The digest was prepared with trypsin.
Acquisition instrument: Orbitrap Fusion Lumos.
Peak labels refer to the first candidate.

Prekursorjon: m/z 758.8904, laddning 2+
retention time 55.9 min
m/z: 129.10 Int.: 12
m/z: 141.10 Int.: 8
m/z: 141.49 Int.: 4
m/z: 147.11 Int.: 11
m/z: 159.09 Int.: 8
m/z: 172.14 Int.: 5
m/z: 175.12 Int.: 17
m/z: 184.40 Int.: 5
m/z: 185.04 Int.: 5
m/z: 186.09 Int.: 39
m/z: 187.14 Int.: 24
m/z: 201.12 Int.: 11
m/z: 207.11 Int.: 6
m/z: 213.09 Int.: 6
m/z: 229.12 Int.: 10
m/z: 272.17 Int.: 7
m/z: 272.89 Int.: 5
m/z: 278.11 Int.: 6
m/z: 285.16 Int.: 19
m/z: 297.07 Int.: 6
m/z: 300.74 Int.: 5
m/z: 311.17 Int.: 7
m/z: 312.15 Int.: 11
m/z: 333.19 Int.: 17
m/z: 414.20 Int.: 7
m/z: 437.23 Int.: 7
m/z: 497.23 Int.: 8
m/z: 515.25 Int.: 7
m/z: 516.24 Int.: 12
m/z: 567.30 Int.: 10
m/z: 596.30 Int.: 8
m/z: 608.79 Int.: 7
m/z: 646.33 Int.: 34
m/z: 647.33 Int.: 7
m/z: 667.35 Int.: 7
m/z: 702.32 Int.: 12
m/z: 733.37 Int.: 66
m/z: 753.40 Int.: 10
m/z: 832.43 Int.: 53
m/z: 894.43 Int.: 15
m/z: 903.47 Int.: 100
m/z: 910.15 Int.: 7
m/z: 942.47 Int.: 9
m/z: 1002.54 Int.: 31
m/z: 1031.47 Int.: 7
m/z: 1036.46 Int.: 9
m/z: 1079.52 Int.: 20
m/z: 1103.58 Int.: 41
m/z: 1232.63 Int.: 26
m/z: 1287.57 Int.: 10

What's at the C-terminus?
Residue: arginine (R).

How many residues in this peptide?
The peptide has 14 residues.

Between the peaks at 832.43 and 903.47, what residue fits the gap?
Gap 71.04: alanine (A), residue mass 71.04.

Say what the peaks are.
m/z 175.12: y1 +R
m/z 646.33: y5
m/z 733.37: y6 +S
m/z 832.43: y7 +V
m/z 903.47: y8 +A
m/z 1002.54: y9 +V
m/z 1103.58: y10 +T
m/z 1232.63: y11 +E
m/z 186.09: b2 +AN
m/z 285.16: b3 +V
m/z 414.20: b4 +E
m/z 497.23: b5-H2O
m/z 596.30: b6-H2O
m/z 201.12: int TV
m/z 229.12: int VE

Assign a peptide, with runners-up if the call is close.
ANVETVAVSPTIC(+57.02)R, 99%

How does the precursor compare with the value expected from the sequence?
theoretical_mz=758.8930; error=-3.5 ppm.

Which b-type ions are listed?
b2, b3 and b4.